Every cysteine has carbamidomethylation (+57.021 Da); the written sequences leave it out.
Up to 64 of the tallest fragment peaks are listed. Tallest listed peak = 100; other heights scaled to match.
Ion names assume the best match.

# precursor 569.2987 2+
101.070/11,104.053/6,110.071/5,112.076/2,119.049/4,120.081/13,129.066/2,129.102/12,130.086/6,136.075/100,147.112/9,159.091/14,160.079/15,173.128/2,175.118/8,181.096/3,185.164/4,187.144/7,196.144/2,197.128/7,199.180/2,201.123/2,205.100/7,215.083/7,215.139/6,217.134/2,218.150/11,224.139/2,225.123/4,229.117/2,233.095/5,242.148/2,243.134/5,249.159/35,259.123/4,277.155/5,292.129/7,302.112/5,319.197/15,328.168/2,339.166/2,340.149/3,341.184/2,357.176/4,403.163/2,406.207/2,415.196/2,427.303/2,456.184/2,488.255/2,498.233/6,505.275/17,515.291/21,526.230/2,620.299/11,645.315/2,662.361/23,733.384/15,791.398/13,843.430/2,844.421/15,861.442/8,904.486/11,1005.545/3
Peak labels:
- 147.112: y1
- 218.150: y2
- 319.197: y3
- 505.275: y4
- 620.299: y5
- 733.384: y6
- 861.442: y7
- 277.155: b2
- 129.102: y1-H2O
- 130.086: y1-NH3
- 201.123: y2-NH3
- 488.255: y4-NH3
- 843.430: y7-H2O
- 844.421: y7-NH3
- 249.159: a2
- 229.117: internal LD
- 242.148: internal QL
- 292.129: internal YQ
- 302.112: internal DW
- 357.176: internal QLD
- 415.196: internal LDW
- 101.070: Q immonium
- 136.075: Y immonium
- 159.091: W immonium
What it could be:
#1 LYQLDWTAK: 99%
Formula: C54H80N12O15
Mass error: -3.3 ppm
Bonds covered: 7 of 8
From protein: DUF4015 domain-containing protein (HMPREF9195_00373, A0AA87NNQ7)
Location: 226-234
Observed mass: 1136.583 Da
Probable second peptide in the scan: MTLEFPSGVR (2+), giving y1 175.118, b2 233.095, y5 515.291, y6 662.361, y7 791.398, y8 904.486

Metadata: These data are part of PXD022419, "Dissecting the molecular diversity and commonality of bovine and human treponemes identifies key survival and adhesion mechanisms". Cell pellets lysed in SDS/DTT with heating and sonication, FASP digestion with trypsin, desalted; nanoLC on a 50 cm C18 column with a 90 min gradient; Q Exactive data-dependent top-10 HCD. Recorded for this sample: material: cell pellet. The digesting enzyme was trypsin. The instrument used was Q Exactive.